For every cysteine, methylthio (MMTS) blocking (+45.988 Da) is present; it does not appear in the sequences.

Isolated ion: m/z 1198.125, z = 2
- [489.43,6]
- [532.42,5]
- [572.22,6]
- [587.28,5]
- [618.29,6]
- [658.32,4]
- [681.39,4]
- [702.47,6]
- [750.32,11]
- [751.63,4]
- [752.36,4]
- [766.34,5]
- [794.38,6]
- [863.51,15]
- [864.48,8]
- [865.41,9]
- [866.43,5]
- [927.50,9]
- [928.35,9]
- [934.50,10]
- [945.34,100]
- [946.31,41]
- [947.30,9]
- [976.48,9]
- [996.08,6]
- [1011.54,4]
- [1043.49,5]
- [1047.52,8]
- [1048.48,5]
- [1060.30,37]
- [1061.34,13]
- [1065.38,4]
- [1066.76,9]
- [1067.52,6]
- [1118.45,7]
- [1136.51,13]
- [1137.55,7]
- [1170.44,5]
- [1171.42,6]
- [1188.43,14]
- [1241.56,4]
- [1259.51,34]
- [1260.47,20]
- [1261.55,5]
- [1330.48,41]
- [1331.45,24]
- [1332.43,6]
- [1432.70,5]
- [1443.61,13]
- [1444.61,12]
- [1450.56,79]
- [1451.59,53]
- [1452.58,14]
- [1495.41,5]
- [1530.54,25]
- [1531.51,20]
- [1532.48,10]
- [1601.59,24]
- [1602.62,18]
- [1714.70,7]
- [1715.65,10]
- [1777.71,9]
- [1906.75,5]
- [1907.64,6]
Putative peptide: YVAAYLLASLAAKDPTEEDINK
Confidence: 99%
Molecular formula: C108H171N25O36 | Theoretical neutral mass: 2394.2319 Da | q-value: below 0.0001 | Protein: Large ribosomal subunit protein P2 (BEMITA_LOCUS4854, A0A9P0EZK1) | Location: 3-24 | Protein's organism: Bemisia tabaci | Neutral mass: 2394.235 Da
Interpreted peaks:
- [489.43,6] [unknown]
- [532.42,5] [unknown]
- [572.22,6] [unknown]
- [587.28,5] [unknown]
- [618.29,6] [y5]
- [658.32,4] [unknown]
- [681.39,4] [b6]
- [702.47,6] [unknown]
- [750.32,11] [unknown]
- [751.63,4] [unknown]
- [752.36,4] [unknown]
- [766.34,5] [a7]
- [794.38,6] [b7]
- [863.51,15] [unknown]
- [864.48,8] [unknown]
- [865.41,9] [b8]
- [866.43,5] [b8 13C]
- [927.50,9] [unknown]
- [928.35,9] [y8-NH3]
- [934.50,10] [b9-H2O]
- [945.34,100] [y8]
- [946.31,41] [y8 13C]
- [947.30,9] [unknown]
- [976.48,9] [unknown]
- [996.08,6] [y18^2+]
- [1011.54,4] [b19^2+]
- [1043.49,5] [unknown]
- [1047.52,8] [b10-H2O]
- [1048.48,5] [b10-H2O 13C]
- [1060.30,37] [y9]
- [1061.34,13] [y9 13C]
- [1065.38,4] [b10]
- [1066.76,9] [unknown]
- [1067.52,6] [unknown]
- [1118.45,7] [b11-H2O]
- [1136.51,13] [b11]
- [1137.55,7] [b11 13C]
- [1170.44,5] [y10-H2O]
- [1171.42,6] [y10-NH3]
- [1188.43,14] [y10]
- [1241.56,4] [y11-H2O]
- [1259.51,34] [y11]
- [1260.47,20] [y11 13C]
- [1261.55,5] [unknown]
- [1330.48,41] [y12]
- [1331.45,24] [y12 13C]
- [1332.43,6] [unknown]
- [1432.70,5] [b14-H2O]
- [1443.61,13] [y13]
- [1444.61,12] [y13 13C]
- [1450.56,79] [b14]
- [1451.59,53] [b14 13C]
- [1452.58,14] [unknown]
- [1495.41,5] [unknown]
- [1530.54,25] [y14]
- [1531.51,20] [y14 13C]
- [1532.48,10] [unknown]
- [1601.59,24] [y15]
- [1602.62,18] [y15 13C]
- [1714.70,7] [y16]
- [1715.65,10] [unknown]
- [1777.71,9] [b17]
- [1906.75,5] [b18]
- [1907.64,6] [b18 13C]

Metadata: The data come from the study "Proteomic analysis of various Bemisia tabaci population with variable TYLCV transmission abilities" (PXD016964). Derived from Bemisia tabaci. The sample: material: whole adult insects; medium: cotton seedlings. The peptides result from digestion with trypsin. Instrument used: LTQ Orbitrap Velos. Expect fragment mass errors of up to 0.5 m/z.